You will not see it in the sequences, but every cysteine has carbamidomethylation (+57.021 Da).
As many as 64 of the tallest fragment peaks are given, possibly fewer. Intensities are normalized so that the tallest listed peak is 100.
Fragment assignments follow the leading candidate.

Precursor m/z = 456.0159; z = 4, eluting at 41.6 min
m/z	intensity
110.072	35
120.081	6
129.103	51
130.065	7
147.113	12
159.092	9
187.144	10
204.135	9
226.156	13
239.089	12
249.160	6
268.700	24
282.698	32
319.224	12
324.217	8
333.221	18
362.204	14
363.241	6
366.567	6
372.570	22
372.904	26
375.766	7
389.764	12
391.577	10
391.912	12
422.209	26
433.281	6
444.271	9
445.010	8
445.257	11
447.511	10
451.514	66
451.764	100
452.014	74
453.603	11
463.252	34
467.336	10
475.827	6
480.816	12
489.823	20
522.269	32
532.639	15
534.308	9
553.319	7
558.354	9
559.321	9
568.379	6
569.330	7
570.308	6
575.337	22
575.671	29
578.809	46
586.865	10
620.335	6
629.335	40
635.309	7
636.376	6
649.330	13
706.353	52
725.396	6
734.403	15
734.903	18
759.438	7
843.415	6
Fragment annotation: 147.113 = y1+, 204.135 = y2+, 362.204 = y4+, 463.252 = y5+, 649.330 = y6+, 706.353 = y7+, 843.415 = y8+, 422.209 = y8++, 522.269 = y10++, 578.809 = y11++, 629.335 = y12++, 734.403 = y14++, 532.639 = y15+++, 575.337 = y16+++, 226.156 = b2+, 282.698 = b5++, 333.221 = b6++, 389.764 = b7++, 433.281 = b8++, 489.823 = b9++, 558.354 = b10++, 372.570 = b10+++, 586.865 = b11++, 391.577 = b11+++, 453.603 = b12+++, 129.103 = y1-H2O+, 620.335 = y12-H2O++, 725.396 = y14-H2O++, 324.217 = b6-H2O++, 480.816 = b9-H2O++, 451.514 = p-H2O++++, 451.764 = p-NH3++++, 467.336 = KKPL internal, 110.072 = Imm-H, 159.092 = Imm-W, 372.904 = b10+++ M+1, 391.912 = b11+++ M+1, 452.014 = p-NH3++++ M+1, 575.671 = y16+++ M+1, 734.903 = y14++ M+1
Rank 1: PKKPLTLSLHGWTGTGK, probability 0.99
Modifications: none; Calculated mass: 1820.0309 Da; Intensity explained: 82%; From protein: Torsin-1A (TOR1A, O14656); Protein positions: 92-108; Organism: Homo sapiens; Precursor neutral mass: 1820.034 Da; Stretches of unproven order: P4-L5, G14-T15

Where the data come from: This one is from Homo sapiens. Peptides were generated by digestion with trypsin. MS2 fragmentation method: HCD.